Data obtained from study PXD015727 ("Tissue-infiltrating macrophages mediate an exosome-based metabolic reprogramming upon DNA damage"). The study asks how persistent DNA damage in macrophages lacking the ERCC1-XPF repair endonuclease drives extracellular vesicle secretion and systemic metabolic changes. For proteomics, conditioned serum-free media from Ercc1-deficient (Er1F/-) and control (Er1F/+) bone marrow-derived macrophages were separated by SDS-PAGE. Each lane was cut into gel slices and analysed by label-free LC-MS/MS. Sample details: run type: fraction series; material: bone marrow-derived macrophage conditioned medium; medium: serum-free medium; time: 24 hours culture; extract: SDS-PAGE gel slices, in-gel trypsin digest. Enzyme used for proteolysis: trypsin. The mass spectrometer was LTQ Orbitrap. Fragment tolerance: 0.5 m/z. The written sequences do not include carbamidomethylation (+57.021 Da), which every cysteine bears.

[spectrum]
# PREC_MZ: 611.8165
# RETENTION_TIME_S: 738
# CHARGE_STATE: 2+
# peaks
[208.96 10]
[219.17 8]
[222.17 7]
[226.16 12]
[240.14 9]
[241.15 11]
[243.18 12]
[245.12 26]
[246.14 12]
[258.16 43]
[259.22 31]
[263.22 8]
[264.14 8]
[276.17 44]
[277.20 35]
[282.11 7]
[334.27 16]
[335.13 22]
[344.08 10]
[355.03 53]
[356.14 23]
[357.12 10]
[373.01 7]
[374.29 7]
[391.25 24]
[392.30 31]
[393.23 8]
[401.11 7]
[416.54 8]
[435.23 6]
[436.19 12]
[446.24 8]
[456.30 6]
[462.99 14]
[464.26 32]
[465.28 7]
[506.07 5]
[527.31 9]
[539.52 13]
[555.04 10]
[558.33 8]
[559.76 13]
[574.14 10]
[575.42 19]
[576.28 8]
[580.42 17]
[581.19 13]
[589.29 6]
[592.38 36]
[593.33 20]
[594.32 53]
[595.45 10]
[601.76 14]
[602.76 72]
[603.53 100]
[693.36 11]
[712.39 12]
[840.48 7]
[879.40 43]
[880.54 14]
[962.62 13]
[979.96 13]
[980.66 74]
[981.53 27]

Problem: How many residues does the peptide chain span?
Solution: 12 residues long.

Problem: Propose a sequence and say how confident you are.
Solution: NKTGEITASSSK - 0.99

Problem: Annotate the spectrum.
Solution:
b2-NH3: 226.16
b2: 243.18
b3: 344.08
y4-NH3: 391.25
b4: 401.11
y11++: 555.04
y6: 580.42
prec-H2O++: 602.76
y7: 693.36
y9: 879.40
y9 M+1: 880.54
y10-H2O: 962.62
y10: 980.66
y10 M+1: 981.53

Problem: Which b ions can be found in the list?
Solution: b2, b3 and b4.

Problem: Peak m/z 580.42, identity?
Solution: You are looking at y6 at m/z 580.42, which corresponds to the last 6 residues (TASSSK), charge 1+.